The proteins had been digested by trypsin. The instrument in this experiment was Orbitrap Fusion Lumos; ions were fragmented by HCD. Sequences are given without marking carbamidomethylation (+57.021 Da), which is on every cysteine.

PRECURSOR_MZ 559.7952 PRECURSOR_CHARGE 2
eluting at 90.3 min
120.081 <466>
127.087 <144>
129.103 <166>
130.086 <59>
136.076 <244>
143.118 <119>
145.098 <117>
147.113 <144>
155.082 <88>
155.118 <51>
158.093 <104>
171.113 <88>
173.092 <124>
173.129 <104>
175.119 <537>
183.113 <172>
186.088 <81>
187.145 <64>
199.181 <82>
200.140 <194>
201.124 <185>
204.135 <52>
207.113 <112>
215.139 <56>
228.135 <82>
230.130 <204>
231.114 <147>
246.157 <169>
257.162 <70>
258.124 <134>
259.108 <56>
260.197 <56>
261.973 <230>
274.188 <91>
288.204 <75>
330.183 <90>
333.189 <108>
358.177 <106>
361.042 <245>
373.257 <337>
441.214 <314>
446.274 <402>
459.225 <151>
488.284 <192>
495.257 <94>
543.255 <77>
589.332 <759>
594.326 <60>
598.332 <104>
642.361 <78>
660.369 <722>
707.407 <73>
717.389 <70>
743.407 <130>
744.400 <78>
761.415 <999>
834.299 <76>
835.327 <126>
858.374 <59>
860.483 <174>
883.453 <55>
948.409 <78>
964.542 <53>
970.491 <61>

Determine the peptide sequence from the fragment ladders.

Since the precursor at m/z 559.7952 has charge 2+, its neutral mass is 1117.576 Da.

Starting from water plus a proton (19.018), the y series reads from the C-terminus:
y1 175.119: +156.101 = R
y2 274.188: +99.069 = V
y3 373.257: +99.069 = V
y4 488.284: +115.027 = D
y5 589.332: +101.048 = T
y6 660.369: +71.037 = A
y7 761.415: +101.046 = T
y8 860.483: +99.068 = V
Delta mass, final y ion to intact peptide (MH+): 258.10 = maybe E + E

b ladder, read from the N-terminal end, beginning with a proton (1.007):
b2 259.108: +258.101 = maybe E + E
b3 358.177: +99.069 = V
b4 459.225: +101.048 = T

The steps fix [258.101]VTATDVVR, where a mass stands for residues that they leave open.

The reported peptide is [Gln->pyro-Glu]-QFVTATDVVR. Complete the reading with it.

- [Gln->pyro-Glu]-QF: calculated 258.100, observed 258.101
Total: 1117.577 Da calculated, 1117.576 Da from the precursor.

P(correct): 0.99
Matched peaks:
y1	175.119
y2	274.188
y3	373.257
y4	488.284
y5	589.332
y6	660.369
y7	761.415
y8	860.483
b2	259.108
b3	358.177
b4	459.225
y1-NH3	158.093
y2-NH3	257.162
y6-H2O	642.361
y7-H2O	743.407
b4-H2O	441.214
a2	231.114
a3	330.183
internal TA-CO	145.098
internal TA-H2O	155.082
internal TA	173.092
internal VT-CO	173.129
internal VT-H2O	183.113
internal VT	201.124
imm(F)	120.081